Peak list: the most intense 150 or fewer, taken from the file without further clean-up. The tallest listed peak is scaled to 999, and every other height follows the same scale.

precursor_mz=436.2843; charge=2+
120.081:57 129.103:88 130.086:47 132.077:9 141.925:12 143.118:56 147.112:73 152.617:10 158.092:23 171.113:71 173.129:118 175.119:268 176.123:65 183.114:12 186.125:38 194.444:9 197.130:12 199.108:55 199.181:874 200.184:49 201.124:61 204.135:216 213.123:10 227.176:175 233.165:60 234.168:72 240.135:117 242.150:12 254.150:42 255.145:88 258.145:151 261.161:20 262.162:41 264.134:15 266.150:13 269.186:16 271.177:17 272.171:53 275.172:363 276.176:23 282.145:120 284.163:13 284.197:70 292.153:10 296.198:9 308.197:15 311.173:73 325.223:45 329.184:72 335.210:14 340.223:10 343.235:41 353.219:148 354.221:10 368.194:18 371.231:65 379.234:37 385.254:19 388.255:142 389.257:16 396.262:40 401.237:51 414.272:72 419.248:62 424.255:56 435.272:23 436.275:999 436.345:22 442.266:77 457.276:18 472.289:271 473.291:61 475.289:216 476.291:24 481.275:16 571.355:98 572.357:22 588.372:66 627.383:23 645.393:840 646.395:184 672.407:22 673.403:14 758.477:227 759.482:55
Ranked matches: {"LLGLSLAGK": 0.99}
Theoretical neutral mass: 870.5539 Da
Share of listed intensity explained: 55%
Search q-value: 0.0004
From protein: Lymphatic vessel endothelial hyaluronic acid receptor 1 (LYVE1, Q9Y5Y7)
Species: Homo sapiens
Neutral mass: 870.554 Da
Order taken from the database: none
Peak identities: 199.181 is a2+; 645.393 is y7+; 275.172 is y3+; 758.477 is y8+; 204.135 is y2+; 475.289 is y5+; 646.395 is y7+ isotope; 227.176 is b2+; 258.145 is y3-NH3+; 388.255 is y4+; 173.129 is internal LS-CO; 129.103 is y1-H2O+; 147.112 is y1+; 329.184 is internal SLAG; 171.113 is internal LG; 284.197 is b3+; 588.372 is y6+; 371.231 is y4-NH3+; 201.124 is internal LS; 143.118 is internal LG-CO; 759.482 is y8+ isotope; 200.184 is a2+ isotope; 130.086 is y1-NH3+; 186.125 is y2-H2O+; 476.291 is y5+ isotope; 276.176 is y3+ isotope; 627.383 is y7-H2O+; 457.276 is y5-H2O+; 389.257 is y4+ isotope; 183.114 is internal LS-H2O; 242.150 is internal LAG

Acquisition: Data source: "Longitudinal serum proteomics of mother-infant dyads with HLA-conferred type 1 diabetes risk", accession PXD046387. Source species: Homo sapiens. Experimental condition: material: serum; clinical group: HLA-conferred type 1 diabetes risk. The protein sample was treated with trypsin for digestion. Which instrument and fragmentation? Q Exactive HF and HCD.